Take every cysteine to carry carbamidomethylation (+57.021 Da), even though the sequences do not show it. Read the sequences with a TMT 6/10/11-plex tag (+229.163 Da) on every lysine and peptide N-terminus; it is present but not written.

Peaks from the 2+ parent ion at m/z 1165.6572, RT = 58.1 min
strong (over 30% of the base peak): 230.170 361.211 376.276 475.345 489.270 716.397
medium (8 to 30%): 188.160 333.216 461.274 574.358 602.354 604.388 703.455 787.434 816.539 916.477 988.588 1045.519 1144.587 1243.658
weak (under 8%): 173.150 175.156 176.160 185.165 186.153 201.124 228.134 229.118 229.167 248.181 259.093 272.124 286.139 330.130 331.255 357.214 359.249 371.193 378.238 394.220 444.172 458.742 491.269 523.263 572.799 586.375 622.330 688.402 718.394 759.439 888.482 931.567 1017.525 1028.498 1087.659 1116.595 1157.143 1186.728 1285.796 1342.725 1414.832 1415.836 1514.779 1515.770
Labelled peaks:
int. EV-CO	201.12
int. IN	228.13
int. EV	229.12
tag ion	230.17
int. EE	259.09
int. VGD	272.12
int. GDL	286.14
int. AEE	330.13
a1	333.22
y1-NH3	359.25
b1	361.21
int. VVGD	371.19
y1	376.28
int. NAEE	444.17
a2	461.27
y2	475.35
b2	489.27
a3	574.36
y3-H2O	586.38
b3	602.35
y3	604.39
a4	688.40
y4	703.46
b4	716.40
a5	759.44
b5	787.43
y5	816.54
a6	888.48
b6	916.48
y6	931.57
y7	988.59
a7	1017.53
b7-NH3	1028.50
b7	1045.52
y8	1087.66
a8	1116.60
b8	1144.59
p-NH3 2+	1157.14
y9	1186.73
b9	1243.66
y10	1285.80
b10	1342.73
y11	1414.83
y11 M+1	1415.84
b12	1514.78
b12 M+1	1515.77
Matches:
  MQINAEEVVVGDLVEVK, 0.99
Chemical formula: C97[13C]8H178N22[15N]2O32S
Theoretical neutral mass: 2329.2969 Da
Intensity explained: 89%
Bond coverage: 16 of 16
From protein: Sodium/potassium-transporting ATPase subunit alpha-2 (Atp1a2, Q6PIE5)
Residues: 176-192
Measured neutral mass: 2329.300 Da
Order not shown by the fragments: none

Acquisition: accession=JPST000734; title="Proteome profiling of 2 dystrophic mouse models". The biological source of the sample is Mus musculus. Sample conditions: strain: C57BL/6 background; material: tibialis anterior muscle; health: mixed: healthy and Duchenne muscular dystrophy models; time: 80 weeks of age; multiplexed genotypes: wild type, mdx, mdx52 (3 mice each); fraction: IEF fraction 22. The peptides result from digestion with trypsin. Instrument = Q Exactive; fragmentation = HCD.